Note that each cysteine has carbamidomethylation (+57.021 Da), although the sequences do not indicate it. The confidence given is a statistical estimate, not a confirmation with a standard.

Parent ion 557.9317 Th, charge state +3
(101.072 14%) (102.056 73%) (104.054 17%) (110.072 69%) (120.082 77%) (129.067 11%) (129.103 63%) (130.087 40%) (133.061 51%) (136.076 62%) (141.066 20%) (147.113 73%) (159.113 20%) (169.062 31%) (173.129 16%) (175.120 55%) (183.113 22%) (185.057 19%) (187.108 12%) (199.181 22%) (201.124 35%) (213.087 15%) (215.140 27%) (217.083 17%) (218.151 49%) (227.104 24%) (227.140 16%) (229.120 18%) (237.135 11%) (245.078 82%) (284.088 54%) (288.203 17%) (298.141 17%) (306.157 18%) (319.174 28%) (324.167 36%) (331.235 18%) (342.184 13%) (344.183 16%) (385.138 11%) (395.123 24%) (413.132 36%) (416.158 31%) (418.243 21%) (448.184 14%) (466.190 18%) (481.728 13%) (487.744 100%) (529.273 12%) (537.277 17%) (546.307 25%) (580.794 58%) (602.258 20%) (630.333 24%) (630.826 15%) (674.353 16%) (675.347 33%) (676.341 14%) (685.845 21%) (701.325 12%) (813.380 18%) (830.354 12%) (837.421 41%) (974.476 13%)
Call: [Gln->pyro-Glu]-QGDEVSVHYDPMIAK - 99%
Formula: C73H110N18O25S | Monoisotopic mass: 1670.7610 Da | Intensity explained: 66% | Backbone bonds with an ion: 11 of 14
Peak assignments: 101.07: immonium Q, 102.06: immonium E, 104.05: immonium M, 110.07: immonium H, 129.10: y1-18, 130.09: y1-17, 136.08: immonium Y, 141.07: a2, 147.11: y1, 159.11: internal-VS-28, 169.06: b2, 187.11: internal-VS, 201.12: y2-17, 213.09: internal-DP, 217.08: internal-DE-28, 218.15: y2, 229.12: internal-EV, 237.14: internal-VH, 245.08: internal-DE, 284.09: b3, 306.16: internal-SVH-18, 324.17: internal-SVH, 331.24: y3, 342.18: internal-PMI, 385.14: a4, 395.12: b4-18, 413.13: b4, 416.16: internal-HYD, 487.74: y8^2, 537.28: y9^2, 580.79: y10^2, 630.33: y11^2, 674.35: y6, 685.85: y12-18^2, 837.42: y7, 974.48: y8

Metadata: Sample source (organism): Homo sapiens. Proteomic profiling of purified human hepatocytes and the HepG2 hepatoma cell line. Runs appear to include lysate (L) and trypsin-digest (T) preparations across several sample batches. Recorded for this sample: method: Q Exactive, LC-MS/MS. Proteolysis: trypsin. The method of fragmentation was HCD.